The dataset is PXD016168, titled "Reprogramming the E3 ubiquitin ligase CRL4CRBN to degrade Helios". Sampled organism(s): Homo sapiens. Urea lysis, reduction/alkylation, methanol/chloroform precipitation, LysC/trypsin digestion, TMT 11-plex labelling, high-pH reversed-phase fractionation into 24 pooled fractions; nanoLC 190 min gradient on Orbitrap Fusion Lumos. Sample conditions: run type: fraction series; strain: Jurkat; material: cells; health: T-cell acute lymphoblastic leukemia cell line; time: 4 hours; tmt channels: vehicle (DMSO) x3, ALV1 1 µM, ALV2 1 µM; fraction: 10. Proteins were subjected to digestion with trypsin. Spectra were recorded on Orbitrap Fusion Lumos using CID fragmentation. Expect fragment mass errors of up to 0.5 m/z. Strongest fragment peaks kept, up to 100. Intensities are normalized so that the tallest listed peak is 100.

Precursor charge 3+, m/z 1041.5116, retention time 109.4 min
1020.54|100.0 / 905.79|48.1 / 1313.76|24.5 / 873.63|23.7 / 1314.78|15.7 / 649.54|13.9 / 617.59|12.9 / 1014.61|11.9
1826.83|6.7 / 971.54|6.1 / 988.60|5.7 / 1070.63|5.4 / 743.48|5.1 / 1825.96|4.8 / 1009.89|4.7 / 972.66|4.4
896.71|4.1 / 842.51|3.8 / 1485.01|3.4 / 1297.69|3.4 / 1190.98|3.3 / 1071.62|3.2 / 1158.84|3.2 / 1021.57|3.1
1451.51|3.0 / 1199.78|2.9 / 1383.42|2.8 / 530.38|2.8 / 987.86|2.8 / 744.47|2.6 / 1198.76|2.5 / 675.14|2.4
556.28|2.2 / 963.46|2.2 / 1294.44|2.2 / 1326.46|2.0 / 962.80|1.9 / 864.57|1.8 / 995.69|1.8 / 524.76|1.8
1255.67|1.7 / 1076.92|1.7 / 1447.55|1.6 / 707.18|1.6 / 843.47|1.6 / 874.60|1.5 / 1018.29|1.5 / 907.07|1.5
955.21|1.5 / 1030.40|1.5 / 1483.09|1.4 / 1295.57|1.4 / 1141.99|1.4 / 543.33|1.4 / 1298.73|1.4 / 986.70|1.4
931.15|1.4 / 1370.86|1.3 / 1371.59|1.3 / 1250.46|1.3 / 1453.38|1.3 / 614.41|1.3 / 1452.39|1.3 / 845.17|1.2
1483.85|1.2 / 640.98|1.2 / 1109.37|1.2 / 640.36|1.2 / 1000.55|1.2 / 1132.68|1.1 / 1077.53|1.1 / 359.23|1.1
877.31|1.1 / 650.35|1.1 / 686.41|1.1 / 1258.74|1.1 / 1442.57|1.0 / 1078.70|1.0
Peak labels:
530.38 → y3
556.28 → y7^2
1297.69 → y9
649.54 → y9^2
905.79 → y14^2
1326.46 → y22^2
743.48 → b5
842.51 → b6
971.54 → b7
1070.63 → b8
1198.76 → b9
1313.76 → b10
1825.96 → b15
744.47 → b5 M+1
843.47 → b6 M+1
972.66 → b7 M+1
1071.62 → b8 M+1
1298.73 → y9 M+1
1314.78 → b10 M+1
1826.83 → b15 M+1
ID: (tmt)-ELAAEVEVQDGPNEDGEMFM(ox)RPGK(tmt)
Conf.: likely
Alternatives: (tmt)-ELAAEVEVQDGPNEDGEM(ox)FMRPGK(tmt) (long shot)
The site of the modification is ambiguous.
Protein match: Cytochrome c1, heme protein, mitochondrial (CYC1, P08574); Position in protein: 147-170